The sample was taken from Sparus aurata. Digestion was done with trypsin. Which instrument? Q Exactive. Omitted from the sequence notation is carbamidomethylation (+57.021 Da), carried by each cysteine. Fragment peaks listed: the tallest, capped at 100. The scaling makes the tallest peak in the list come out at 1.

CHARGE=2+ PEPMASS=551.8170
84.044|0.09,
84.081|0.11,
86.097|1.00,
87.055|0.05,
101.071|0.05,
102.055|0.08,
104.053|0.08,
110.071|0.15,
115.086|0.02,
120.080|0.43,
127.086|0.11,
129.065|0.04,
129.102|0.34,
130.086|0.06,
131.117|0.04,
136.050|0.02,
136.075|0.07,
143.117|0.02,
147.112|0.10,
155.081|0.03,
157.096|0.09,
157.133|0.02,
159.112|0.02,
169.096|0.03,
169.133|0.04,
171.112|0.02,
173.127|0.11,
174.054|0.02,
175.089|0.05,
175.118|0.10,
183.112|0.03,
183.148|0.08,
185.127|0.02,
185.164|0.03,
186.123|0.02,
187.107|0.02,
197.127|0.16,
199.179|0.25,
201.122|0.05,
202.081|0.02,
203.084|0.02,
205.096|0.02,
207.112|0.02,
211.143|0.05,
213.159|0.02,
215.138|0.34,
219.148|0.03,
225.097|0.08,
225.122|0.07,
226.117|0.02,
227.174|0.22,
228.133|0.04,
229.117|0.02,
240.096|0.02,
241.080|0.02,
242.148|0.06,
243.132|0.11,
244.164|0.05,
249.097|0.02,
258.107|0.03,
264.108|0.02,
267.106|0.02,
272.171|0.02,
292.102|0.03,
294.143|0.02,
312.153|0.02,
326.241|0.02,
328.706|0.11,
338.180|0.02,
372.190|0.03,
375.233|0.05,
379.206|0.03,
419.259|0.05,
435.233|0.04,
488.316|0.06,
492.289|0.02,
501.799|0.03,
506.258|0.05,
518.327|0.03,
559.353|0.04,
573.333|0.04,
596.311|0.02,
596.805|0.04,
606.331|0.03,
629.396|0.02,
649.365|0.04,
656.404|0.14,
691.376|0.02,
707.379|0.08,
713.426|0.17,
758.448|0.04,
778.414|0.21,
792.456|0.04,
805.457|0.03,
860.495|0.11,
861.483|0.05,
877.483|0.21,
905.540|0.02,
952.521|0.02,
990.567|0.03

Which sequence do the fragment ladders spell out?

The precursor's neutral mass is 1101.619 Da, given m/z 551.8170 and charge 2+.

y-ion series, C-terminus onward, starting at 19.018 (water plus a proton):
y1 175.118: +156.100 = R
y3 375.233: +200.115 = perhaps L/I + S, or T + V (order unknown)
y4 488.316: +113.083 = L/I
y5 559.353: +71.037 = A
y6 656.404: +97.051 = P
y7 713.426: +57.022 = G
y8 860.495: +147.069 = F
End of the y ladder to MH+: 242.13 = perhaps E + L/I, or K + N (order unknown)

Together the steps give [242.13]FGPAL[200.115]R, with each open stretch written as its mass. Mass does not tell L from I, so L stands for either.

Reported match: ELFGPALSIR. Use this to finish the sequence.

The gap of 242.13 is EL, calculated 242.127.
The gap of 200.115 is SI, calculated 200.116.
Total: 1101.618 Da calculated, 1101.619 Da from the precursor.

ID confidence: very strong
Peak identities: {"84.044": "imm E-18", "86.097": "imm L/I", "102.055": "a1", "120.080": "imm F", "175.118": "y1", "215.138": "a2", "225.122": "b2-18", "226.117": "int GPA", "243.132": "b2", "328.706": "y6^2+", "372.190": "b3-18", "375.233": "y3", "488.316": "y4", "559.353": "y5", "656.404": "y6", "713.426": "y7", "860.495": "y8"}
Likely co-fragmented peptide: ILVATNLFGR (2+, m/z 552.33): b2 227.174, b3 326.241, y3 379.206, y4 492.289, y5 606.331, y6 707.379, y7 778.414, y8 877.483, y9 990.567